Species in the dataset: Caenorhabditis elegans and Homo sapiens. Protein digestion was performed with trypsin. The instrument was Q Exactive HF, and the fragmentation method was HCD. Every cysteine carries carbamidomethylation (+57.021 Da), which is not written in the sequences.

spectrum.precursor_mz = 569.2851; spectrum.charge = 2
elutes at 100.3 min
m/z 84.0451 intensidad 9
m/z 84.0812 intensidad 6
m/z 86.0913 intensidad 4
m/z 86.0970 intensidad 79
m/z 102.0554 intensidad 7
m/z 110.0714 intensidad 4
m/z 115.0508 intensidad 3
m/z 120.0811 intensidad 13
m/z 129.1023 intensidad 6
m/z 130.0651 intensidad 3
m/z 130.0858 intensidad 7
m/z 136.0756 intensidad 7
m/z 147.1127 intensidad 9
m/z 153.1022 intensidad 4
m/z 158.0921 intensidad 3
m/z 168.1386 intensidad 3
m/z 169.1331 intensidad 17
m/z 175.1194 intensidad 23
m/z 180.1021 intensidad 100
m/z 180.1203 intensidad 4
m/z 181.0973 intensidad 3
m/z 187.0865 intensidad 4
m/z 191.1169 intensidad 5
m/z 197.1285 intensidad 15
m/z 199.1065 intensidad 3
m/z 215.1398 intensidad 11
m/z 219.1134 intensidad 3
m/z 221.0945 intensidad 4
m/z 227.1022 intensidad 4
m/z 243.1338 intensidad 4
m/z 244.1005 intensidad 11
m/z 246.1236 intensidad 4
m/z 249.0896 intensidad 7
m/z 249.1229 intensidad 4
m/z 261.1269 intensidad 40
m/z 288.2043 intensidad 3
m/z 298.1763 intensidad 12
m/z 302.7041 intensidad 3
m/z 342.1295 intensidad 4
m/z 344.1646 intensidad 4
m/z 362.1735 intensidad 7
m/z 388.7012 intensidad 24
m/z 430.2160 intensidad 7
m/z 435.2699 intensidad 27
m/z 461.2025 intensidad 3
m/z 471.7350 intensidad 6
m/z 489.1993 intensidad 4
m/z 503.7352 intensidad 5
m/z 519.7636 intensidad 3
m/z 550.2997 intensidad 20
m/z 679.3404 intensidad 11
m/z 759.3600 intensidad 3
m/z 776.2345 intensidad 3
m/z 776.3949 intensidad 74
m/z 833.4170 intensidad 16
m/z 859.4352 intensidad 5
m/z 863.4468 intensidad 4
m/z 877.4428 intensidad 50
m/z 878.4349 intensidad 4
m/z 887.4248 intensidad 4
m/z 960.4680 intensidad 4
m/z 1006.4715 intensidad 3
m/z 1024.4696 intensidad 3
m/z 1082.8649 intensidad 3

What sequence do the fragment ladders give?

The neutral mass calculated from the precursor m/z 569.2851 and charge 2+ is 1136.556 Da.

For the y series, read from the C-terminus and start from water plus a proton (19.018):
y1 175.1194: +156.1016 = R
y2 288.2043: +113.0849 = L/I
y3 435.2699: +147.0656 = F
y4 550.2997: +115.0298 = D
y5 679.3404: +129.0407 = E
y6 776.3949: +97.0545 = P
y7 877.4428: +101.0479 = T
y8 1024.4696: +147.0268 = M(+15.99)
Remainder from the last y ion to MH+: 113.09 = L/I

b series, reading in from the N-terminus, initial value a proton (1.007):
b2 261.1269: +260.1196 = tentatively L/I + M(+15.99), or P + Y, order unknown
b3 362.1735: +101.0466 = T

The peptide that matches is LM[+15.9949]TPEDFIR, with a calculated mass of 1136.554 Da. Telling L from I takes more than these masses.

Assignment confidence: firm
Fragment annotation: 86.10: L/I immonium; 776.39: y6; 877.44: y7; 261.13: b2; 435.27: y3; 388.70: y6^2; 175.12: y1; 550.30: y4; 197.13: b2-CH4SO; 120.08: F immonium; 298.18: b3-CH4SO; 679.34: y5; 84.05: E-H2O immonium; 430.22: y7-H2O^2; 102.06: E immonium; 249.09: int M[+15.9949]T; 362.17: b3; 503.74: y8-H2O^2; 859.44: y7-H2O; 221.09: int M[+15.9949]T-CO; 489.20: int PEDF; 342.13: int PED; 344.16: b3-H2O; 227.10: int PE; 1024.47: y8; 199.11: int TP; 181.10: int TP-H2O; 158.09: y1-NH3; 1006.47: y8-H2O; 288.20: y2